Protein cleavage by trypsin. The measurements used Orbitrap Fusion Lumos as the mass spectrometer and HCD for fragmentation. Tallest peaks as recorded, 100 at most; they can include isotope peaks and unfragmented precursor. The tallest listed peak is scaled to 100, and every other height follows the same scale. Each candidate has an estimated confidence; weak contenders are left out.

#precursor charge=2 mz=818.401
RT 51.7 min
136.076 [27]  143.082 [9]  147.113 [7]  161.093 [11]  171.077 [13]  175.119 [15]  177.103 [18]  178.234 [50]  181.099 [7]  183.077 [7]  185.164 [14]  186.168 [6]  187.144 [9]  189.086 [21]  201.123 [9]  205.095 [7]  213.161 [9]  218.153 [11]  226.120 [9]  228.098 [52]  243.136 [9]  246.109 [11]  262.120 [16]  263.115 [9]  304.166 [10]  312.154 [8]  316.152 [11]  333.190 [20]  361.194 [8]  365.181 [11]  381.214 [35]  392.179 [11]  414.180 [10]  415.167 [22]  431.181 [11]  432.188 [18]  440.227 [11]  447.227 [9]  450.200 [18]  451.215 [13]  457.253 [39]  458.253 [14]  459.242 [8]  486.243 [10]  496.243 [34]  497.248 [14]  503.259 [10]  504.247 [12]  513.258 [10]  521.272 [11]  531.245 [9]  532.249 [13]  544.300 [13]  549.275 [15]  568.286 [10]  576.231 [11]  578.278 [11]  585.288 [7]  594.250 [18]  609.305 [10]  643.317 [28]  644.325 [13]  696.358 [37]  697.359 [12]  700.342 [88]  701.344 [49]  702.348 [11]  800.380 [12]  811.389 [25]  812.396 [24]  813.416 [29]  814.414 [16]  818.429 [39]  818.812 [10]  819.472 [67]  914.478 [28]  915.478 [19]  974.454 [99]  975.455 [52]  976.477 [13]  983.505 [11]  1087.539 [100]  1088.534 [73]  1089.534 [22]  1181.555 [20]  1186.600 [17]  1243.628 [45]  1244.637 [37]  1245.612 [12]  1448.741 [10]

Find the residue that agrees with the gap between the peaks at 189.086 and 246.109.
Difference 57.023, in line with glycine (G) (residue mass 57.021).

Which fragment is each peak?
147.113 → y1 +K
218.153 → y2 +A
381.214 → y3 +Y
496.243 → y4 +D
696.358 → y6 +SL
811.389 → y7 +D
974.454 → y8 +Y
1087.539 → y9 +I
1186.600 → y10 +V
1243.628 → y11 +G
189.086 → b2 +ST
246.109 → b3 +G
450.200 → b5 +FG
549.275 → b6 +V
201.123 → y2-17
585.288 → y10-17^2
171.077 → b2-18
228.098 → b3-18
432.188 → b5-18
161.093 → a2
521.272 → a6
185.164 → internal VI-28
213.161 → internal VI
262.120 → internal GFG
304.166 → internal FGV
316.152 → internal DSL
431.181 → internal DSLD
136.076 → imm(Y)
497.248 → y4+i
697.359 → y6+i
812.396 → y7+i
975.455 → y8+i
1088.534 → y9+i
1089.534 → y9+2i
1244.637 → y11+i

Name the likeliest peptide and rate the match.
STGFGVIYDSLDYAK
Chance of being right: 99%